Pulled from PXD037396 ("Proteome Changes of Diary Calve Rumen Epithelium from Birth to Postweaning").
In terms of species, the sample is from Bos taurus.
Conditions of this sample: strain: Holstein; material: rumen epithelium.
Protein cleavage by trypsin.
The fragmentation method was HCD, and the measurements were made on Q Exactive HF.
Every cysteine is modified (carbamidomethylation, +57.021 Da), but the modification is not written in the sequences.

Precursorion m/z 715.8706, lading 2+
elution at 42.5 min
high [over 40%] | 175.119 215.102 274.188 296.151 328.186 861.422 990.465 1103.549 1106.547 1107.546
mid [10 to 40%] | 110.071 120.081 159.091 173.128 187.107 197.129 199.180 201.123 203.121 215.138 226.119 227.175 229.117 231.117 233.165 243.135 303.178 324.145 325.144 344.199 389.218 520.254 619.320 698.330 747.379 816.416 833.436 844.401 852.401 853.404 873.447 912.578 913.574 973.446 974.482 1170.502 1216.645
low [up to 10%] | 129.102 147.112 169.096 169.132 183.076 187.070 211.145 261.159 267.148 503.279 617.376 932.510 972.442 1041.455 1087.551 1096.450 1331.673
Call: VDILENQVMDVR
Estimated confidence: 0.70
Runners-up: VDLLENQVMDVR (prob. 0.30)
Mass alone cannot separate the I and L versions.
Assignments (first sequence):
mz,ion
175.119,y1
187.107,a2
199.180,internal IL-CO
201.123,internal DI-CO
203.121,internal VM-CO
215.102,b2
215.138,internal LE-CO
227.175,internal IL
229.117,internal DI
231.117,internal VM
243.135,internal LE
274.188,y2
328.186,b3
389.218,y3
520.254,y4
619.320,y5
747.379,y6
844.401,y7-NH3
861.422,y7
973.446,y8-NH3
990.465,y8
1103.549,y9
1216.645,y10
1331.673,y11